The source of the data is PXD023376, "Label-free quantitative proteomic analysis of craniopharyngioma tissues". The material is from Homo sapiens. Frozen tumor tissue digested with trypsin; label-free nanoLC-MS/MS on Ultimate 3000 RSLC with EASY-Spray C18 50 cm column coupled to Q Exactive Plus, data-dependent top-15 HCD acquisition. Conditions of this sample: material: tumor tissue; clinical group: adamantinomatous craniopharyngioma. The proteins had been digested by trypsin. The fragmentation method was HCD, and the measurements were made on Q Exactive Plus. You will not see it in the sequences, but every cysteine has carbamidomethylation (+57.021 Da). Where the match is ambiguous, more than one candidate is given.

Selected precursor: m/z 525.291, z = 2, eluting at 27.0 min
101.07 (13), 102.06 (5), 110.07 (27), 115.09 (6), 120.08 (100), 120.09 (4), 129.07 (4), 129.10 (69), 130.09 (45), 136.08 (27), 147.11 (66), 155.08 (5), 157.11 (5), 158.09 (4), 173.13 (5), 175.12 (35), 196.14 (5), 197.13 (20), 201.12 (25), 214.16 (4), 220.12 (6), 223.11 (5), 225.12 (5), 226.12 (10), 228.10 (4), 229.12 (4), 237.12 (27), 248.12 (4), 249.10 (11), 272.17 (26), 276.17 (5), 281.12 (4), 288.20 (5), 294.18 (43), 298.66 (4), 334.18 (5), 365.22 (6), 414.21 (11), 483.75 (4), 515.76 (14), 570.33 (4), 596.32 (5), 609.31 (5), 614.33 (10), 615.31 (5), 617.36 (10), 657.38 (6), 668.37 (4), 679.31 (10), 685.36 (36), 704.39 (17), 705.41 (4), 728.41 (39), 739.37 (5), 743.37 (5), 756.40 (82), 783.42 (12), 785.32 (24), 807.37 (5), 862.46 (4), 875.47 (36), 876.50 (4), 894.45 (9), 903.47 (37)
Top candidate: RQEISAAFK
Conf.: high, 99%
Mods: none
Calculated mass: 1048.5665 Da
Backbone bonds with an ion: 5 of 8
Protein: Annexin A5 (ANXA5, P08758)
Taxon: Homo sapiens
Precursor neutral mass: 1048.567 Da
Order not fixed by the main ion series: R1-E3, I4-S5
Identified fragments:
| m/z | ion |
|---|---|
| 120.08 | imm. F |
| 756.40 | b7+ |
| 129.10 | y1-H2O+ |
| 147.11 | y1+ |
| 130.09 | y1-NH3+ |
| 294.18 | y2+ |
| 728.41 | a7+ |
| 903.47 | b8+ |
| 875.47 | a8+ |
| 685.36 | b6+ |
| 201.12 | IS internal |
| 101.07 | imm. Q |
| 414.21 | b3+ |
| 614.33 | b5+ |
| 365.22 | y3+ |
| 739.37 | b7-NH3+ |
| 102.06 | imm. E |
| 276.17 | y2-H2O+ |
| 334.18 | b6-H2O++ |
| 596.32 | b5-H2O+ |
| 173.13 | IS-CO internal |
| 298.66 | b5-H2O++ |